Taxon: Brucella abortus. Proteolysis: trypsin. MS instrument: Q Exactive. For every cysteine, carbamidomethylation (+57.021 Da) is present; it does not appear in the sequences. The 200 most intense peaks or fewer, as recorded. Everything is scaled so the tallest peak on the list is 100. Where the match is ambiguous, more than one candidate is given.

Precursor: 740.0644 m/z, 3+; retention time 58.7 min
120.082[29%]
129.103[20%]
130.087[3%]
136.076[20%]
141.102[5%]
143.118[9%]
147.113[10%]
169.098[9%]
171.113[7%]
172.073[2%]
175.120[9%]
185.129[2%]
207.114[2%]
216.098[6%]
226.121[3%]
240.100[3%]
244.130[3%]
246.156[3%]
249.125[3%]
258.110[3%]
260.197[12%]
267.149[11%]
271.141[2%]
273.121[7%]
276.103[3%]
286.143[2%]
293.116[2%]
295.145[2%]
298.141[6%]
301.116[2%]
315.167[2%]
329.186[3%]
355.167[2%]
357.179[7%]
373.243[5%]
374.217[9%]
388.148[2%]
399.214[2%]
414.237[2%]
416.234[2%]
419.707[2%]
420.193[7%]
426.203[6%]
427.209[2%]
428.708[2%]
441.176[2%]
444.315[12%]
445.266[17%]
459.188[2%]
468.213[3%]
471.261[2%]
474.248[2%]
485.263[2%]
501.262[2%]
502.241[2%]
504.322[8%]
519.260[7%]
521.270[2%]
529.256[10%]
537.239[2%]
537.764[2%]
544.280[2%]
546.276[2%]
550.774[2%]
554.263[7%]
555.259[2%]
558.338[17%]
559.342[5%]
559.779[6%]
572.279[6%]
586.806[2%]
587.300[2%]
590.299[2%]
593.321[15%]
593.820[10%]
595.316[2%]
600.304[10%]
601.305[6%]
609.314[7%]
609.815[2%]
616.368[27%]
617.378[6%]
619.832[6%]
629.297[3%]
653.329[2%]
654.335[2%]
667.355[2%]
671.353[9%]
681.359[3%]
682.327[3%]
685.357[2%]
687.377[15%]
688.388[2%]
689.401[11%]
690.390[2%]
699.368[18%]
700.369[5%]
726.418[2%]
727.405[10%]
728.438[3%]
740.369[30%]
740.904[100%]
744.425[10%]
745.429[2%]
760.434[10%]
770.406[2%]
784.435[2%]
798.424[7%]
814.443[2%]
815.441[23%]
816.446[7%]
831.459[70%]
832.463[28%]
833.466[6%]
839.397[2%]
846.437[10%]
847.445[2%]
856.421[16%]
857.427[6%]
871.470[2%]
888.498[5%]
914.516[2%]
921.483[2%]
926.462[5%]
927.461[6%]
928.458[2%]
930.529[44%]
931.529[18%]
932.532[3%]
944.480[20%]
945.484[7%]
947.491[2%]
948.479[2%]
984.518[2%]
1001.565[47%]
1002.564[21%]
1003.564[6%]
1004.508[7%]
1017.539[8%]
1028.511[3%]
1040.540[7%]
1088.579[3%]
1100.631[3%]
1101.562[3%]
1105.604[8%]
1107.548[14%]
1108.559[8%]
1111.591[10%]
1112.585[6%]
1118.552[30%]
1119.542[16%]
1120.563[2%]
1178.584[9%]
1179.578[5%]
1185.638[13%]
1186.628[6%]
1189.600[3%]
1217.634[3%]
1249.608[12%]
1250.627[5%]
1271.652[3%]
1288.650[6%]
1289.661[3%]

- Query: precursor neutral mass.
  With 1.00728 as the proton mass, (m/z − 1.00728) × 3 = 2217.171 Da.

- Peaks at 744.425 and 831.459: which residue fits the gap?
  The spacing comes out at 87.034. That corresponds to serine (S), residue mass 87.032.

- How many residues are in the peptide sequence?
  A total of 22 residues.

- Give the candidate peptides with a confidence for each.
  DKEGVAVFTGNVAVSQGDALLK, probability 0.99

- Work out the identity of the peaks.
  m/z 147.113: y1
m/z 260.197: y2
m/z 444.315: y4
m/z 616.368: y6
m/z 744.425: y7
m/z 831.459: y8
m/z 416.234: y8 2+
m/z 930.529: y9
m/z 1001.565: y10
m/z 1100.631: y11
m/z 244.130: b2
m/z 529.256: b5
m/z 600.304: b6
m/z 699.368: b7
m/z 846.437: b8
m/z 947.491: b9
m/z 474.248: b9 2+
m/z 1004.508: b10
m/z 1118.552: b11
m/z 559.779: b11 2+
m/z 609.314: b12 2+
m/z 1288.650: b13
m/z 129.103: y1-H2O
m/z 130.087: y1-NH3
m/z 726.418: y7-H2O
m/z 727.405: y7-NH3
m/z 226.121: b2-H2O
m/z 681.359: b7-H2O
m/z 550.774: b11-H2O 2+
m/z 685.357: b14-H2O 2+
m/z 143.118: internal-VA-CO
m/z 171.113: internal-VA
m/z 172.073: internal-GN
m/z 185.129: internal-AL
m/z 216.098: internal-SQ
m/z 249.125: internal-FT
m/z 271.141: internal-GNV
m/z 273.121: internal-TGN
m/z 286.143: internal-EGV
m/z 301.116: internal-QGD
m/z 315.167: internal-KEG
m/z 357.179: internal-EGVA
m/z 388.148: internal-SQGD
m/z 414.237: internal-KEGV
m/z 120.082: immonium F
m/z 601.305: b6 isotope
m/z 609.815: b12 2+ isotope
m/z 700.369: b7 isotope
m/z 745.429: y7 isotope
m/z 832.463: y8 isotope
m/z 833.466: y8 2nd isotope
m/z 847.445: b8 isotope
m/z 931.529: y9 isotope
m/z 932.532: y9 2nd isotope
m/z 1002.564: y10 isotope
m/z 1003.564: y10 2nd isotope
m/z 1289.661: b13 isotope
Looks chimeric with: LKQDADNAIAAYEQELAQAR, 3+, precursor 740.04. Ions: y1 175.120, y2 246.156, y3 374.217, y5 558.338, y6 687.377, y7 815.441, b8 856.421, y8 944.480, b10 1040.540, y9 1107.548, y10 1178.584